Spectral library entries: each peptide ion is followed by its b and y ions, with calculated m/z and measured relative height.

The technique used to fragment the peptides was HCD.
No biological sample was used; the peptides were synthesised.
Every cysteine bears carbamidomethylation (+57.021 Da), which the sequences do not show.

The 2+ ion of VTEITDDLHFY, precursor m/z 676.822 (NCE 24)
182.081 (I=5) y1
201.123 (I=99) b2
329.150 (I=13) y2
330.166 (I=82) b3
443.250 (I=42) b4
455.701 (I=15) y7 2+
466.208 (I=21) y3
512.243 (I=5) y8 2+
512.751 (I=5) b9 2+
544.298 (I=11) b5
576.764 (I=20) y9 2+
579.293 (I=14) y4
586.285 (I=7) b10 2+
627.288 (I=31) y10 2+
659.325 (I=4) b6
694.320 (I=12) y5
774.352 (I=3) b7
809.346 (I=31) y6
887.436 (I=2) b8
910.394 (I=100) y7
1023.478 (I=45) y8
1024.495 (I=21) b9
1152.521 (I=58) y9
1253.568 (I=14) y10

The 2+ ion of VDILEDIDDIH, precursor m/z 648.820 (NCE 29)
156.077 (I=43) y1
215.103 (I=45) b2
269.161 (I=28) y2
328.187 (I=89) b3
384.188 (I=10) y3
441.271 (I=11) b4
485.230 (I=7) y8 2+
499.215 (I=24) y4
541.772 (I=7) y9 2+
570.313 (I=6) b5
612.299 (I=22) y5
685.340 (I=7) b6
727.326 (I=53) y6
798.424 (I=1) b7
856.368 (I=100) y7
969.452 (I=77) y8
1082.536 (I=17) y9
1197.563 (I=12) y10

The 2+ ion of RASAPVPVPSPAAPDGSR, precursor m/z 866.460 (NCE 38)
175.119 (I=20) y1
228.146 (I=2) b2
262.151 (I=1) y2
315.178 (I=2) b3
319.172 (I=100) y3
386.215 (I=6) b4
434.199 (I=2) y4
477.736 (I=2) y10 2+
531.252 (I=9) y5
582.336 (I=13) b6
602.289 (I=3) y6
770.379 (I=7) y8
778.457 (I=20) b8
954.464 (I=21) y10
962.542 (I=6) b10
1053.532 (I=2) y11
1130.632 (I=3) b12
1150.585 (I=22) y12
1201.669 (I=8) b13
1249.654 (I=2) y13
1346.706 (I=10) y14
1413.749 (I=29) b15
1504.775 (I=2) y16
1575.812 (I=3) y17

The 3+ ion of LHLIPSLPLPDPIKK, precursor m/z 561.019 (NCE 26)
147.113 (I=3) y1
243.176 (I=3) y4 2+
251.150 (I=17) b2
275.208 (I=2) y2
287.689 (I=1) b5 2+
331.205 (I=3) b6 2+
349.216 (I=24) y6 2+
364.234 (I=17) b3
387.747 (I=6) b7 2+
436.274 (I=22) b8 2+
454.284 (I=61) y8 2+
477.318 (I=27) b4
485.345 (I=22) y4
510.826 (I=3) y9 2+
600.372 (I=2) y5
602.869 (I=18) y11 2+
659.411 (I=5) y12 2+
661.403 (I=33) b6
697.424 (I=100) y6
715.953 (I=8) y13 2+
774.487 (I=63) b7
810.508 (I=9) y7
907.561 (I=42) y8
984.624 (I=5) b9
1204.730 (I=2) y11

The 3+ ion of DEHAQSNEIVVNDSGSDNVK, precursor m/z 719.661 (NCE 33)
147.113 (I=8) y1
246.181 (I=2) y2
360.224 (I=8) y3
382.136 (I=7) b3
453.173 (I=9) b4
456.178 (I=23) b8 2+
475.251 (I=7) y4
512.720 (I=7) b9 2+
562.283 (I=6) y5
581.231 (I=17) b5
619.305 (I=17) y6
668.263 (I=8) b6
706.337 (I=32) y7
782.306 (I=13) b7
821.364 (I=25) y8
911.349 (I=100) b8
935.406 (I=52) y9
1024.433 (I=54) b9
1034.475 (I=37) y10
1123.501 (I=25) b10
1133.543 (I=15) y11
1222.570 (I=3) b11

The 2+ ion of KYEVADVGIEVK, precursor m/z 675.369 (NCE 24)
147.113 (I=23) y1
246.181 (I=43) y2
292.166 (I=27) b2
375.224 (I=14) y3
421.208 (I=20) b3
431.719 (I=1) b8 2+
488.308 (I=2) y4
520.277 (I=21) b4
545.329 (I=20) y5
552.782 (I=8) b10 2+
591.314 (I=14) b5
602.316 (I=3) b11 2+
611.322 (I=7) y11 2+
644.398 (I=52) y6
706.341 (I=38) b6
759.425 (I=24) y7
805.409 (I=15) b7
830.462 (I=57) y8
862.430 (I=9) b8
929.530 (I=43) y9
975.515 (I=17) b9
1058.573 (I=87) y10
1104.557 (I=55) b10
1203.626 (I=21) b11
1221.636 (I=100) y11

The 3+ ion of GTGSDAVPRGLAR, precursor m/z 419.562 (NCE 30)
159.076 (I=11) b2
175.119 (I=7) y1
303.130 (I=1) b4
335.211 (I=14) y6 2+
384.746 (I=9) y7 2+
416.262 (I=2) y4
420.264 (I=45) y8 2+
477.778 (I=18) y9 2+
521.294 (I=19) y10 2+
549.804 (I=100) y11 2+
669.415 (I=1) y6

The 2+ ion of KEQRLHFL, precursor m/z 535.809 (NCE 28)
132.102 (I=11) y1
258.145 (I=4) b2
279.170 (I=28) y2
396.727 (I=62) b6 2+
416.229 (I=9) y3
470.262 (I=100) b7 2+
471.761 (I=10) y7 2+
542.305 (I=8) b4
655.389 (I=9) b5
685.414 (I=6) y5
792.448 (I=35) b6
813.473 (I=27) y6
942.516 (I=40) y7

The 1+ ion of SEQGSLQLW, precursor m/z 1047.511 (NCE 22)
205.097 (I=2) y1
318.181 (I=2) y2
345.140 (I=2) b3
402.162 (I=2) b4
446.240 (I=16) y3
489.194 (I=5) b5
559.324 (I=7) y4
602.278 (I=17) b6
646.356 (I=2) y5
703.377 (I=6) y6
730.337 (I=51) b7
831.436 (I=14) y7
843.421 (I=100) b8